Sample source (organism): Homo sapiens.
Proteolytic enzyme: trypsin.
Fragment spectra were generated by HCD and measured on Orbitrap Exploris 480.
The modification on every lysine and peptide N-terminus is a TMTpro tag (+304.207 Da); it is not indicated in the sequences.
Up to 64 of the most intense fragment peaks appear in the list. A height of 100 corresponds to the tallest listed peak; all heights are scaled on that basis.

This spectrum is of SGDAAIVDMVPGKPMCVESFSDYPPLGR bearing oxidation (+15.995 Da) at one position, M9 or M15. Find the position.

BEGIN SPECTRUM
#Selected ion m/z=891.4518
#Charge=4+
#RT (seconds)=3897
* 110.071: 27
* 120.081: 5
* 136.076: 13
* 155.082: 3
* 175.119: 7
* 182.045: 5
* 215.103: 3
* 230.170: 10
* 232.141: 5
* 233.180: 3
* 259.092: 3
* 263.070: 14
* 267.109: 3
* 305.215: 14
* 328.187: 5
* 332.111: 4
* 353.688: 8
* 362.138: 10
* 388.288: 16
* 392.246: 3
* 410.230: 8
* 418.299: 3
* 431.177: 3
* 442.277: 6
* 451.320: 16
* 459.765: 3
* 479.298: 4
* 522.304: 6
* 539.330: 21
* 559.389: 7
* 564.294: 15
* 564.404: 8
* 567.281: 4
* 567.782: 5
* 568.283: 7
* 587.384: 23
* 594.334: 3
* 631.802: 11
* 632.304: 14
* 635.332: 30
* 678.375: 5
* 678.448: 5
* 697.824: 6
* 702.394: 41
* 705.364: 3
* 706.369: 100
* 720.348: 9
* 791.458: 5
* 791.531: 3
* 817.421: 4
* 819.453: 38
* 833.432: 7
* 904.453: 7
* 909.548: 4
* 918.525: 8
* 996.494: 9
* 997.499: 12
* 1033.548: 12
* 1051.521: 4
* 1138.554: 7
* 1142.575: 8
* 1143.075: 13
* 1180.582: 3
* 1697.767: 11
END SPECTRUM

Placement on M9 fits y18^2 at 1142.575, b9 at 1180.582 and y15 at 1697.767; placement on M15 does not. Site assignment: M9 (SGDAAIVDM(ox)VPGKPMCVESFSDYPPLGR).

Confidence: 0.99
Peak labels: 175.119 y1 +R, 232.141 y2 +G, 442.277 y4 +PL, 539.330 y5 +P, 702.394 y6 +Y, 817.421 y7 +D, 904.453 y8 +S, 1051.521 y9 +F, 1138.554 y10 +S, 1697.767 y15, 1142.575 y18^2 +PGK, 392.246 b1 +S, 564.294 b3 +GD, 635.332 b4 +A, 706.369 b5 +A, 819.453 b6 +I, 918.525 b7 +V, 1033.548 b8 +D, 1180.582 b9 +M(ox), 522.304 y5-NH3, 678.375 a5, 791.458 a6, 155.082 PG internal, 215.103 VD internal, 263.070 DM(ox) internal, 328.187 IVD internal, 332.111 PMC internal, 362.138 VDM(ox) internal, 431.177 PMCV internal, 587.384 PGK internal, 120.081 F immonium, 136.076 Y immonium, 305.215 cleaved tag, 1143.075 y18^2+i